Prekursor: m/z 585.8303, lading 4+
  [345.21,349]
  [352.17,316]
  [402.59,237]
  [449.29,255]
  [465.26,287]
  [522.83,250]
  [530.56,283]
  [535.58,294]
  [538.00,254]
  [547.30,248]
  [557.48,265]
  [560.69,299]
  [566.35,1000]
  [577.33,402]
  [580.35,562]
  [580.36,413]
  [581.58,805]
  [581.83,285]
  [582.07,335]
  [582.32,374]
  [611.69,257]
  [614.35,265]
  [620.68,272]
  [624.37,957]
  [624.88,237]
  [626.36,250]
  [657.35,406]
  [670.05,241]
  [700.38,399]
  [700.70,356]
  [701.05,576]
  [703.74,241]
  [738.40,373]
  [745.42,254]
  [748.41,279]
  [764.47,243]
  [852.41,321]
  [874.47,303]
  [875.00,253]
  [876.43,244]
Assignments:
* 624.37 = y10(2+)
* 581.58 = prec-NH3(4+)
* 580.35 = b5-NH3
* 700.38 = y17(3+)
* 352.17 = y2
* 874.47 = b15(2+)
* 465.26 = y3
* 581.83 = prec-NH3(4+) isotope
* 547.30 = b9(2+)
Potential peptides:
* KILQNHMLDLRIANSKLFW	fairly high
Calculated mass: 2339.2936 Da
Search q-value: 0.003
Protein match: Glucokinase regulatory protein (Gckr, Q91X44)
Residues: 499-517
Protein's organism: Mus musculus

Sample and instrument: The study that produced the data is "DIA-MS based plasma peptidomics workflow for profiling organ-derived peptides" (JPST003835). The biological source of the sample is Mus musculus. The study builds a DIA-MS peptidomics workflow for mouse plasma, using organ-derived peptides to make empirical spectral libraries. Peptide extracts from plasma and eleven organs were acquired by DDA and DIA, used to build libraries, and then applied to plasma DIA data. No protease was used to prepare these peptides. The experiment used timsTOF HT as its mass spectrometer.